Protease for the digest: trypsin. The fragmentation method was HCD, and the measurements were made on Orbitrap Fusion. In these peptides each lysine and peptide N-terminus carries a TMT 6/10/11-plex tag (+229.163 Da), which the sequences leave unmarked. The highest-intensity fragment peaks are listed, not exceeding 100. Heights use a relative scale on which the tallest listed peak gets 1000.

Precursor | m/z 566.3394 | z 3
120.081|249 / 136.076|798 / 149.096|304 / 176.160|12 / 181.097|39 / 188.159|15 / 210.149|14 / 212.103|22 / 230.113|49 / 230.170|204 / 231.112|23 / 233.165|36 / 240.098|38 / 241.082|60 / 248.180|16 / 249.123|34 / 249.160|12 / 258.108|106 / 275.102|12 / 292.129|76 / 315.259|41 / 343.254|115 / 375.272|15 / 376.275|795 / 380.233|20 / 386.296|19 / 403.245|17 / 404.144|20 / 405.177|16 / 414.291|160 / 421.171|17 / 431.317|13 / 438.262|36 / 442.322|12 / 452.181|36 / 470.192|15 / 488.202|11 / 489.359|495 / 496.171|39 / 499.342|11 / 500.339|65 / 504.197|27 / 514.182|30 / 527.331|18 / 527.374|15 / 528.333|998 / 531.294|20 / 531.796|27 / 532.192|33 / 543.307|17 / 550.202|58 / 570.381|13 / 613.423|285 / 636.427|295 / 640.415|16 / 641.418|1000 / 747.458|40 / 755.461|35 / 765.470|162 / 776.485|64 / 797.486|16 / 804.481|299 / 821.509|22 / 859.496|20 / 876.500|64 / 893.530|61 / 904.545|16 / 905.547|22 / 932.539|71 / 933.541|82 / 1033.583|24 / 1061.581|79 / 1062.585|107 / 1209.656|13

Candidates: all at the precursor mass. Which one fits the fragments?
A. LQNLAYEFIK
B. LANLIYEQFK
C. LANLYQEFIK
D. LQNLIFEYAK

Choose C, LANLYQEFIK. The counts of b and y ions that match are 7 for A, 5 for B, 12 for C and 2 for D.

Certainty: 99%
Ion assignments:
F immonium 120.081
Y immonium 136.076
QE-CO internal 230.113
cleaved tag 230.170
QE-H2O internal 240.098
QE internal 258.108
YQ internal 292.129
a1 315.259
b1 343.254
y1 376.275
a2 386.296
QEF internal 405.177
b2 414.291
YQE internal 421.171
y5-H2O++ 438.262
y2 489.359
a3 500.339
b3 528.333
a4 613.423
y3 636.427
b4 641.418
y4-H2O 747.458
y4 765.470
a5 776.485
b5 804.481
y5-NH3 876.500
y5 893.530
a6 904.545
b6 932.539
b6 13C 933.541
a7 1033.583
b7 1061.581